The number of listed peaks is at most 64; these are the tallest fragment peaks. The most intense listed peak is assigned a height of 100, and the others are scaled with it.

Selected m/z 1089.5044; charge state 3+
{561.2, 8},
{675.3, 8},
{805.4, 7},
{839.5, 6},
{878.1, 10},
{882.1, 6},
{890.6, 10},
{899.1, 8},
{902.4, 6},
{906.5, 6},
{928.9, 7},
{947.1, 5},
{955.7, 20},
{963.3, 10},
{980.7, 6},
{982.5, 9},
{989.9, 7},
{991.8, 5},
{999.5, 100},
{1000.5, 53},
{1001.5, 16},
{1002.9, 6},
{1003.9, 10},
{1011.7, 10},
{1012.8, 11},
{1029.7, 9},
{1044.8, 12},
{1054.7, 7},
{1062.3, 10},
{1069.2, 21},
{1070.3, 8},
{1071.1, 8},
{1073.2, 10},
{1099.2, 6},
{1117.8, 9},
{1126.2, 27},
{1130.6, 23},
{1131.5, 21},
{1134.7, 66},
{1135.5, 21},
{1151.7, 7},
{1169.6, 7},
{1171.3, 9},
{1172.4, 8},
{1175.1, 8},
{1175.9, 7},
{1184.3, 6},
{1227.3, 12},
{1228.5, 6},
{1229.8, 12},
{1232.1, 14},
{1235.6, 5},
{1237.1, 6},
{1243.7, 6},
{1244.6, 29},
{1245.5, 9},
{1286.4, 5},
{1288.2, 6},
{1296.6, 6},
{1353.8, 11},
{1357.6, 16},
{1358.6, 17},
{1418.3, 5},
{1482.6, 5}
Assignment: ADN(-nh3)NFNKEQQNAFYEILNMPNLNEEQR
Confidence in the match: long shot
Could also be: ADNNFN(-nh3)KEQQNAFYEILNMPNLNEEQR (long shot); ADNN(-nh3)FNKEQQNAFYEILNMPNLNEEQR (long shot); ADNNFNKEQ(-nh3)QNAFYEILNMPNLNEEQR (long shot)
Interpreted peaks for the first candidate:
mz,ion
561.2,y4
675.3,y5
999.5,y8
1130.6,y9
1244.6,y10
882.1,y14^2
1286.4,b11
899.1,b15^2
1069.2,b18^2
1134.7,b19^2
1296.6,b22^2
1353.8,b23^2
1418.3,b24^2
1482.6,b25^2
955.7,y15^2 or b16^2
1357.6,y11 or b12
1000.5,y8 M+1
1245.5,y10 M+1

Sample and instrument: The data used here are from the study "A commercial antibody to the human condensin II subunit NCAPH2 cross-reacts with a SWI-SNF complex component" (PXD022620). This sample is of Homo sapiens origin. Recorded for this sample: extract: on-bead tryptic digest of immunoprecipitate; method: Orbitrap Fusion Lumos, 50 cm C18 column. The protease used was trypsin. Fragmentation used: CID. Fragment masses are of low resolution, good to about 0.5 m/z.